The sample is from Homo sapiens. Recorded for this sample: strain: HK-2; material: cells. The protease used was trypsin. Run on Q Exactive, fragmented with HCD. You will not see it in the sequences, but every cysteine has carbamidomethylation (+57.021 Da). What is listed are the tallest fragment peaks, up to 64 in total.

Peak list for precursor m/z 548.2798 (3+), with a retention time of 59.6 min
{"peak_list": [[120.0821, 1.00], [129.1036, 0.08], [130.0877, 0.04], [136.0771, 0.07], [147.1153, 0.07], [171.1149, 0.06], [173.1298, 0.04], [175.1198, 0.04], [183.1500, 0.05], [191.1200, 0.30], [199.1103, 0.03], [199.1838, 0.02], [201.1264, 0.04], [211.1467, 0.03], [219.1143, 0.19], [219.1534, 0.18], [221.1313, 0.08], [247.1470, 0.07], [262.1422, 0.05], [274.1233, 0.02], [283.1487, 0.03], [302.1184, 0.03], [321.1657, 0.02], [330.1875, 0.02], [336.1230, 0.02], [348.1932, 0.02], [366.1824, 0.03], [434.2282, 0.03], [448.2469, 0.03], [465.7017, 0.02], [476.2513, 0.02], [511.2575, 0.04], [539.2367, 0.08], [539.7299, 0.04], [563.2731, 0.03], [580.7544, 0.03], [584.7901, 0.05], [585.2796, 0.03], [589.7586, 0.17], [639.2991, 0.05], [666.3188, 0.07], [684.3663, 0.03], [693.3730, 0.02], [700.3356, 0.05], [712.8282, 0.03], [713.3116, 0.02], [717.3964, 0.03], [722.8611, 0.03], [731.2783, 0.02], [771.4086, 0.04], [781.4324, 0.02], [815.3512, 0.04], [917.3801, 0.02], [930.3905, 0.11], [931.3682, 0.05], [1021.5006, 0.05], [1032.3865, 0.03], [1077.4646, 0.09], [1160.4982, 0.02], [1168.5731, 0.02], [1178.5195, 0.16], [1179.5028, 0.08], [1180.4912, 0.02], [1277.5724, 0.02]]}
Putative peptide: TPLYFSYSHLVCR
Confidence: 0.85
Competing matches: anything else - 0.15
Modifications: only the fixed ones; Calculated mass: 1641.7973 Da; Mass error: +12.3 ppm; Protein match: Prolyl 3-hydroxylase 1 (P3H1, Q32P28); Protein positions: 557-569; Organism: Homo sapiens; Neutral mass: 1641.818 Da; Termini: one end was not made by the enzyme
Matched peaks: {"120.0821": "imm(F)", "136.0771": "imm(Y)", "171.1149": "a(2)", "175.1198": "y(1)", "199.1103": "b(2)", "434.2282": "y(3)", "511.2575": "y(8)(2+)", "584.7901": "y(9)(2+)", "666.3188": "y(10)(2+)", "684.3663": "y(5)", "722.8611": "y(11)(2+)", "771.4086": "y(6)", "1021.5006": "y(8)", "1168.5731": "y(9)"}